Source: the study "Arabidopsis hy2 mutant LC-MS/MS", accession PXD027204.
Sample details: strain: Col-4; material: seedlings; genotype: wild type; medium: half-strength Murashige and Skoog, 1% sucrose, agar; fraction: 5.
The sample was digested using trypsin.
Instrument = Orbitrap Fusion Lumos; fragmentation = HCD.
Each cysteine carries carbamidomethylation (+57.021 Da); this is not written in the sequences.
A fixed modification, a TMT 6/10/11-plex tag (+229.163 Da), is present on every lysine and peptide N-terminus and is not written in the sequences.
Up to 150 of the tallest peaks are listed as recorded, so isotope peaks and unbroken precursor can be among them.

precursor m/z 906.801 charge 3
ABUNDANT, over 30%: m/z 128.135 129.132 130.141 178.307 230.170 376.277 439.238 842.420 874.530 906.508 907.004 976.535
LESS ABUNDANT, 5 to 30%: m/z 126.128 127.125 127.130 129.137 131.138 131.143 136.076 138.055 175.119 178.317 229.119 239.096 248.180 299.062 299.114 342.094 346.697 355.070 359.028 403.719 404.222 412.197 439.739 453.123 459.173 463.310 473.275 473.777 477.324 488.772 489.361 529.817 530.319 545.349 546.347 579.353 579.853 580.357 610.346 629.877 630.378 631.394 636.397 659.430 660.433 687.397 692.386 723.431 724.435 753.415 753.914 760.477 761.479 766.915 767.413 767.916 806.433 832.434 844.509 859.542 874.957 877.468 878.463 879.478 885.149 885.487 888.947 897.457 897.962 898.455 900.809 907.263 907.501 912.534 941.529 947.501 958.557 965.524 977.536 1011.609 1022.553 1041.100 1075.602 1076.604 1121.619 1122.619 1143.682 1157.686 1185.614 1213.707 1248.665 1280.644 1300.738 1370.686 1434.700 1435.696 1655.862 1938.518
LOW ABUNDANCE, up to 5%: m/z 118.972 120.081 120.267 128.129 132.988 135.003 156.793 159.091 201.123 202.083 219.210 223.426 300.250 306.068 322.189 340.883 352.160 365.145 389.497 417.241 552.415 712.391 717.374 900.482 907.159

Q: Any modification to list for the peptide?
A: Yes. What should be reported: oxidation on M4 and oxidation on M18.

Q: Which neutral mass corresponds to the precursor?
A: From (m/z − 1.00728) × 3 we get 2717.381 Da.

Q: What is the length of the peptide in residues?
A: The peptide has 20 residues.

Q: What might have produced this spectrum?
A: TTLM[Oxidation]NAVVEDDVYGNQLM[Oxidation]SK
How sure: 0.99

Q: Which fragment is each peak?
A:
126.128  reporter ion
127.125  reporter ion
127.130  reporter ion
128.129  reporter ion
128.135  reporter ion
129.132  reporter ion
129.137  reporter ion
130.141  reporter ion
131.138  reporter ion
131.143  reporter ion
136.076  imm. Y
230.170  whole tag
376.277  y1
417.241  y5-18^2
459.173  internal VEDD
463.310  y2
545.349  b3
546.347  y3-64
610.346  y3
659.430  y4-64
660.433  y4-64 13C
692.386  b4
723.431  y4
724.435  y4 13C
806.433  b5
877.468  b6
912.534  b7-64
958.557  y7-64
965.524  y6
976.535  b7
977.536  b7 13C
1011.609  b8-64
1022.553  y7
1075.602  b8
1076.604  b8 13C
1121.619  y8-64
1122.619  y8-64 13C
1185.614  y8
1434.700  b11
1435.696  b11 13C